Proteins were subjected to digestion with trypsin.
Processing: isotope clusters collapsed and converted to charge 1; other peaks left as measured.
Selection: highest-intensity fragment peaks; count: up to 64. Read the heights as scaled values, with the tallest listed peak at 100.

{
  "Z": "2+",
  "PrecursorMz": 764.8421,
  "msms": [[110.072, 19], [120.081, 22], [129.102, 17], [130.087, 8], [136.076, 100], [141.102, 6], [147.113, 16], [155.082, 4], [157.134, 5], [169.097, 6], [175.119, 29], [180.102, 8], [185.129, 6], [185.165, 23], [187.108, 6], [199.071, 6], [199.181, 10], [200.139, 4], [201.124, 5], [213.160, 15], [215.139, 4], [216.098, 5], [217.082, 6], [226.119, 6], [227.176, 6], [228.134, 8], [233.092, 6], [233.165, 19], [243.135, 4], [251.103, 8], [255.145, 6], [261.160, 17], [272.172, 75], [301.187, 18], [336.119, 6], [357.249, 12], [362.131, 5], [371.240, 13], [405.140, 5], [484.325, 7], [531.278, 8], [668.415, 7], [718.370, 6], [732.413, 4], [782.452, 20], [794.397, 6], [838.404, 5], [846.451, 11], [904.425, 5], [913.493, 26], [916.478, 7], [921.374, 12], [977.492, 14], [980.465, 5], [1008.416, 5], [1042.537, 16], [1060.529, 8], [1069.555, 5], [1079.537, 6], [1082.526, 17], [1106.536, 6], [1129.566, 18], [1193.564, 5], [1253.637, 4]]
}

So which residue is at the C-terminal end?
R, that is, arginine.

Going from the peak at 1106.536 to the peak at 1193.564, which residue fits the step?
The spacing of 87.028 matches serine (S), whose residue mass is 87.032.

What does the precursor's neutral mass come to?
1527.670 Da = 2 × (m/z − 1.00728).

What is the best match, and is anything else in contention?
1. GDYSEMNTM[+15.9949]LVPR | very high, 99%

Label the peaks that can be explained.
136.08 = Imm-Y, 175.12 = y1, 255.15 = y2-NH3, 272.17 = y2, 336.12 = b3, 371.24 = y3, 405.14 = b4-H2O, 484.33 = y4, 732.41 = y6, 782.45 = y7-CH4SO, 846.45 = y7, 913.49 = y8-CH4SO, 977.49 = y8, 1042.54 = y9-CH4SO, 1106.54 = y9, 1129.57 = y10-CH4SO, 1193.56 = y10

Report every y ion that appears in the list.
y1, y2, y3, y4, y6, y7, y8, y9 and y10.

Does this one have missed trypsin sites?
No, none.